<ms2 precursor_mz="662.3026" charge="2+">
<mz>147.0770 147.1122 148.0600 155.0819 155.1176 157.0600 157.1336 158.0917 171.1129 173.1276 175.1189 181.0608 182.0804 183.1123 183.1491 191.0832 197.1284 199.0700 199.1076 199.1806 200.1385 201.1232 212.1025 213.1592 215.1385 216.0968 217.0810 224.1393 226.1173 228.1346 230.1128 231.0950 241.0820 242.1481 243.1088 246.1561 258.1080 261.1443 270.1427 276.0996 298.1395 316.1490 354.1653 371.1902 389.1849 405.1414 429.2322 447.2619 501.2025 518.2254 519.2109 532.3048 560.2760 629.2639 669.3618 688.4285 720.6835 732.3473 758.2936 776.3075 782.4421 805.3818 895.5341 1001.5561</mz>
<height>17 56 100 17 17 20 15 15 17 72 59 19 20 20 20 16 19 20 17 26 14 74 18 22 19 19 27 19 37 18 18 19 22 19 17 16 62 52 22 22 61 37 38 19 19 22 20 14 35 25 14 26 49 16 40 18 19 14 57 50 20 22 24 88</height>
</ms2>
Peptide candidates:
1) EELM[Oxidation]QELSSLE (fairly confident)
Mods: oxidation on M4
Share of listed intensity explained: 27%
Bond coverage: 4 of 10
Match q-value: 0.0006
From protein: Lys-63-specific deubiquitinase BRCC36 (BRCC3, P46736)
Species: Homo sapiens
Residues the ladder does not order: E1-M4, Q5-E6, L7-S9
Interpreted peaks:
- y1, 148.0600
- a2, 231.0950
- b2-H2O, 241.0820
- y2, 261.1443
- b3-H2O, 354.1653
- QEL internal, 371.1902
- LM[Oxidation]Q internal, 389.1849
- M[Oxidation]QE internal, 405.1414
- b4-H2O, 501.2025
- ELM[Oxidation]Q internal, 518.2254
- b4, 519.2109
- b5-H2O, 629.2639
- b6-H2O, 758.2936
- b6, 776.3075
- y7, 805.3818

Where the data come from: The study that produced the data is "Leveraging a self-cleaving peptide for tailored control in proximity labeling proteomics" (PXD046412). The sample originates from Homo sapiens. Recorded for this sample: material: cells; extract: streptavidin pull-down of biotinylated proteins. The digestion used trypsin. Recorded on Q Exactive HF. The peak lists were processed by MaxQuant, which moves fragments of known charge to their 1+ m/z.